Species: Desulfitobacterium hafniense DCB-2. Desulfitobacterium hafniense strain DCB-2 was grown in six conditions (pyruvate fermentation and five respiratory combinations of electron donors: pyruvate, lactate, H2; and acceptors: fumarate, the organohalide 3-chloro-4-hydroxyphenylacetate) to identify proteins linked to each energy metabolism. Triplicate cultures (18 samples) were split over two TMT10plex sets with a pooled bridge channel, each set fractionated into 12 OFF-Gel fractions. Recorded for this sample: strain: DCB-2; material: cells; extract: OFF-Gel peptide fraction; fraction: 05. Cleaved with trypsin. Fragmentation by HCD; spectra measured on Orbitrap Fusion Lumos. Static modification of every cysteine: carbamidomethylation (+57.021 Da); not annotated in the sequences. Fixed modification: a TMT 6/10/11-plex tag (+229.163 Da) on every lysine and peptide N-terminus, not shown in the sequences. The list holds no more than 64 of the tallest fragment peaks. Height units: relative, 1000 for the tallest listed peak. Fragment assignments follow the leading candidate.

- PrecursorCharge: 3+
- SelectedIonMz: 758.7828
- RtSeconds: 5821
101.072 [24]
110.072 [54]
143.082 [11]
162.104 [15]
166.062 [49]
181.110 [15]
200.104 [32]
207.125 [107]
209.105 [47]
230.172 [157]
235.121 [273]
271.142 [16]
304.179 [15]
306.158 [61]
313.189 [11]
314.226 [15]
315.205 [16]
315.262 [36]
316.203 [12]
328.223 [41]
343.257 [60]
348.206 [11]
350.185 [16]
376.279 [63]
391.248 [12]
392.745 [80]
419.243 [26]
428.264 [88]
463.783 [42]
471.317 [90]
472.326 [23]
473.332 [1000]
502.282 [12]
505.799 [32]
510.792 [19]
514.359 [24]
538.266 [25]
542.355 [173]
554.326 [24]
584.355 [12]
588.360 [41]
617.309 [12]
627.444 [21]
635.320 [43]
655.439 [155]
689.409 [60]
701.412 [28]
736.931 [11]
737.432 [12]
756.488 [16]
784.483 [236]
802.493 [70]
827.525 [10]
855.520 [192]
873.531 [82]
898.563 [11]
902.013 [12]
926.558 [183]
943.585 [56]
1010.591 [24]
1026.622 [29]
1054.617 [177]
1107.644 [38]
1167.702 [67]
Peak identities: 376.279 -> y1, 473.332 -> y2, 588.360 -> y3, 689.409 -> y4, 802.493 -> y5, 873.531 -> y6, 1010.591 -> y7, 505.799 -> y7^2, 1107.644 -> y8, 554.326 -> y8^2, 343.257 -> b1, 471.317 -> b2, 542.355 -> b3, 655.439 -> b4, 784.483 -> b5, 855.520 -> b6, 926.558 -> b7, 1054.617 -> b8, 1167.702 -> b9, 701.412 -> b11^2, 736.931 -> b12^2, 392.745 -> y5-H2O^2, 428.264 -> y6-H2O^2, 315.262 -> a1, 514.359 -> a3, 627.444 -> a4, 756.488 -> a5, 827.525 -> a6, 898.563 -> a7, 1026.622 -> a8, 143.082 -> internal AA, 181.110 -> internal HA-CO, 200.104 -> internal QA, 207.125 -> internal PH-CO, 209.105 -> internal HA, 235.121 -> internal PH, 271.142 -> internal AAQ, 306.158 -> internal PHA, 313.189 -> internal QAI, 348.206 -> internal LPH, 419.243 -> internal LPHA, 635.320 -> internal PHALTD, 101.072 -> imm. Q, 110.072 -> imm. H, 230.172 -> whole tag, 737.432 -> b12^2 isotope
Top hit: IQAIEAAQLPHALTDPK
Certainty: 0.99
Other contenders: nothing close
Elemental formula: C97[13C]8H174N24[15N]2O29 | Calculated mass: 2273.3149 Da | Precursor mass error: +5.1 ppm | Matched intensity: 91% | Taxon: Desulfitobacterium hafniense